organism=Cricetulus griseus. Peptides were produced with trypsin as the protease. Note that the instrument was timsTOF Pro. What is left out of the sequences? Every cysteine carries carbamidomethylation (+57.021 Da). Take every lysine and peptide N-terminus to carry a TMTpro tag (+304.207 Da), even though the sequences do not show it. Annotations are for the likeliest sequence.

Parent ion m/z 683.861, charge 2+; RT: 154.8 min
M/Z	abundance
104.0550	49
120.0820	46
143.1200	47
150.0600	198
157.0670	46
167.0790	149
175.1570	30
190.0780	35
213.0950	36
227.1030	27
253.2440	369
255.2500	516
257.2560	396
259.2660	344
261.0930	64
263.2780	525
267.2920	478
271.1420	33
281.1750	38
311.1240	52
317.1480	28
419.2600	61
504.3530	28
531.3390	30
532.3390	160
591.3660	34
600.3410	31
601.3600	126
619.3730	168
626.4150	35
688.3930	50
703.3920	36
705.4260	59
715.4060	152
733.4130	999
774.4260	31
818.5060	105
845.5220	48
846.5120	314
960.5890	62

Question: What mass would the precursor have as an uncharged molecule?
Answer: That works out to 1365.707 Da: (m/z − 1.00728) × 2.

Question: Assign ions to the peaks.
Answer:
mz,ion
150.0600,y1 +M
419.2600,b2 +GG
532.3390,b3 +I
619.3730,b4 +S
733.4130,b5 +N
846.5120,b6 +I
261.0930,y2-H2O
601.3600,b4-H2O
715.4060,b5-H2O
504.3530,a3
705.4260,a5
818.5060,a6
104.0550,imm(M)

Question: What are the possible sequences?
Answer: GGISNILEEM, very strong, 99%

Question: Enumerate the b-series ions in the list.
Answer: b2, b3, b4, b5 and b6.